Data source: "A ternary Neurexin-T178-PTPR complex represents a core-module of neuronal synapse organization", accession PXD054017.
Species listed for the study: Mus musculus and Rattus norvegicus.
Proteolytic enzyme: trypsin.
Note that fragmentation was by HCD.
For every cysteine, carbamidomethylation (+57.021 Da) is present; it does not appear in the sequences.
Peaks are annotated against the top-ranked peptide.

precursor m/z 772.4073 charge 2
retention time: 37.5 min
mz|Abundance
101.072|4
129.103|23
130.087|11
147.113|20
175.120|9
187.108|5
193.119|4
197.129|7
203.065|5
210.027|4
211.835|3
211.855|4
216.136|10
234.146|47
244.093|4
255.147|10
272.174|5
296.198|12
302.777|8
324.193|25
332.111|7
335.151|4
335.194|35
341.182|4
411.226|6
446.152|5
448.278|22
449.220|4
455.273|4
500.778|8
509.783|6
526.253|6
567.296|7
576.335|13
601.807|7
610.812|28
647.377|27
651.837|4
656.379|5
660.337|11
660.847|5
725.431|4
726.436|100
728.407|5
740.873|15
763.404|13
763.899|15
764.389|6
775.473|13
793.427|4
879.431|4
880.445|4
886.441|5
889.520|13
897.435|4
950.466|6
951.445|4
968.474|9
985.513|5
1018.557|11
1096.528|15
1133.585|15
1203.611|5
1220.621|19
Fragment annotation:
mz,ion
147.113,y1
234.146,y2
335.194,y3
448.278,y4
576.335,y5
647.377,y6
775.473,y7
889.520,y8
1018.557,y9
509.783,y9^2+
1133.585,y10
567.296,y10^2+
1220.621,y11
610.812,y11^2+
324.193,b3
411.226,b4
526.253,b5
897.435,b8
449.220,b8^2+
968.474,b9
1096.528,b10
129.103,y1-H2O
130.087,y1-NH3
216.136,y2-H2O
500.778,y9-H2O^2+
601.807,y11-H2O^2+
651.837,y12-NH3^2+
879.431,b8-H2O
950.466,b9-H2O
951.445,b9-NH3
197.129,a2
296.198,a3
763.404,precursor-H2O^2+
763.899,precursor-NH3^2+
187.108,VS internal
203.065,SD internal
244.093,EN internal
332.111,SDE internal
446.152,SDEN internal
101.072,imm(Q)
Plausible peptides:
  [-17.0265]-QLVSDENKAQLTSK: 0.99
Mods: cyclisation to pyroglutamate on the N-terminus
Precursor error: +7.2 ppm
Matched intensity: 68%
Cleavages seen: 11 of 13
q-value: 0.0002
Observed mass: 1542.800 Da